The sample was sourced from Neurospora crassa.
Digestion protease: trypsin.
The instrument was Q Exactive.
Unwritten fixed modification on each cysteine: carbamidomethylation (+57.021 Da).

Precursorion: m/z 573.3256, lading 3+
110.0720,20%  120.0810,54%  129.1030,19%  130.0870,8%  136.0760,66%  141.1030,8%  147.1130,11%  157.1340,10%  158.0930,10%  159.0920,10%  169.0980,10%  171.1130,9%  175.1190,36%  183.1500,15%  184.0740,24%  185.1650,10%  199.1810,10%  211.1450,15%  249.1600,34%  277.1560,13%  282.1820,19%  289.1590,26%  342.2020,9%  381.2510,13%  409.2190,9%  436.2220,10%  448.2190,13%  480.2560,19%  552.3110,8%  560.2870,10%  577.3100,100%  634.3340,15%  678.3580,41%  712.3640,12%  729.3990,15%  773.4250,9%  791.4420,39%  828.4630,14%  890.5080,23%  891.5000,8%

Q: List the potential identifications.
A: YLGNPLAVVLTPASFR, probability 0.99

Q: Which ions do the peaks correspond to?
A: {"175.1190": "y1", "409.2190": "y3", "480.2560": "y4", "577.3100": "y5", "289.1590": "y5 2+", "678.3580": "y6", "791.4420": "y7", "890.5080": "y8", "277.1560": "b2", "448.2190": "b4", "729.3990": "b7", "828.4630": "b8", "158.0930": "y1-NH3", "560.2870": "y5-NH3", "773.4250": "y7-H2O", "712.3640": "b7-NH3", "249.1600": "a2", "141.1030": "int. PA-CO", "169.0980": "int. PA", "171.1130": "int. LG", "183.1500": "int. PL-CO", "211.1450": "int. PL", "282.1820": "int. PLA", "381.2510": "int. PLAV", "120.0810": "imm F", "136.0760": "imm Y"}

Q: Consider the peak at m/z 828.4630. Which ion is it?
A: At m/z 828.4630 the ion is b8, which denotes the first 8 residues (YLGNPLAV), charge 1+.

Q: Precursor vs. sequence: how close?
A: The mass error is -0.8 ppm, as the calculated m/z is 573.3260.

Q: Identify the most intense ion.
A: At m/z 577.3100 the ion is y5, which denotes the last 5 residues (PASFR), charge 1+.